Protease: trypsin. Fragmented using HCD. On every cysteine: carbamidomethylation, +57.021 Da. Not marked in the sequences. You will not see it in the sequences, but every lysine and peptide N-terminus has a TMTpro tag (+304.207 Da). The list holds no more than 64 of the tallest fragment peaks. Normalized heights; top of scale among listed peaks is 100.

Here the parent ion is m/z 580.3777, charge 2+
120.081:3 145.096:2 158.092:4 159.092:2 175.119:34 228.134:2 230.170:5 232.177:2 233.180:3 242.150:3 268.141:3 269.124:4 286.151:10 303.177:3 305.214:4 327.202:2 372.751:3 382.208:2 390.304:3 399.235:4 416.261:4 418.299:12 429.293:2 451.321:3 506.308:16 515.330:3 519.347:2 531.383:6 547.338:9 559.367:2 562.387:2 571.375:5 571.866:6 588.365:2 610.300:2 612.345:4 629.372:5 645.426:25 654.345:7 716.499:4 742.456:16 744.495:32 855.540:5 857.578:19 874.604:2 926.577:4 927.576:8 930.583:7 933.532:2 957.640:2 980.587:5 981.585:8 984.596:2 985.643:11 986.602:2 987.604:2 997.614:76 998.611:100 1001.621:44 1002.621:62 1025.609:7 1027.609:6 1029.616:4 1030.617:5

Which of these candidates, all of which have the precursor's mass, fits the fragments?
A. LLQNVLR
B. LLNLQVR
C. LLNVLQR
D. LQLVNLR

Choice C, LLNVLQR. Number of matched b and y ions: 6 for A, 8 for B, 12 for C and 4 for D.

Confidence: 99%
Matched peaks: 158.092 is y(1)-NH3+ | 175.119 is y(1)+ | 286.151 is y(2)-NH3+ | 303.177 is y(2)+ | 305.214 is cleaved tag | 327.202 is int LNV | 390.304 is a(1)+ | 399.235 is y(3)-NH3+ | 416.261 is y(3)+ | 418.299 is b(1)+ | 515.330 is y(4)+ | 531.383 is b(2)+ | 571.375 is p-H2O++ | 571.866 is p-NH3++ | 612.345 is y(5)-NH3+ | 629.372 is y(5)+ | 645.426 is b(3)+ | 716.499 is a(4)+ | 742.456 is y(6)+ | 744.495 is b(4)+ | 857.578 is b(5)+ | 957.640 is a(6)+ | 985.643 is b(6)+